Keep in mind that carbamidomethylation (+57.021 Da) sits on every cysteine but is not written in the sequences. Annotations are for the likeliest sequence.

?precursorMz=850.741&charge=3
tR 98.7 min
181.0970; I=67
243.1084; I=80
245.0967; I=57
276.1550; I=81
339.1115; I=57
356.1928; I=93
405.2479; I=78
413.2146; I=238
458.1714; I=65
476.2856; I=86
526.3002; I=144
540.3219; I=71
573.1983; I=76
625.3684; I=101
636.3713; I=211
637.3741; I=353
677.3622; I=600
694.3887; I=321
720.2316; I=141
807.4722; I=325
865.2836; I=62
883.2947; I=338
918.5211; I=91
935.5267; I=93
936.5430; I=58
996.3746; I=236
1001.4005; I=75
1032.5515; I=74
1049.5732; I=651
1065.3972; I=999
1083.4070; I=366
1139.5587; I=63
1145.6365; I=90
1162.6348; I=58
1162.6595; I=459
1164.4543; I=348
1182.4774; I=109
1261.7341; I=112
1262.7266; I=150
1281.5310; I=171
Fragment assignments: no assignments
Peptide candidates: unassigned

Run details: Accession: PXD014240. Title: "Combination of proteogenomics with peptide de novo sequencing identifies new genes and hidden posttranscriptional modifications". The sample was taken from Sordaria macrospora. Sample details: strain: R19027 (wild type); genotype: wild type; genome: PRJNA391581; material: mycelium; time: 7 days; medium: BMM liquid medium; method: trypsin digestion, pH 8. Digestion: trypsin.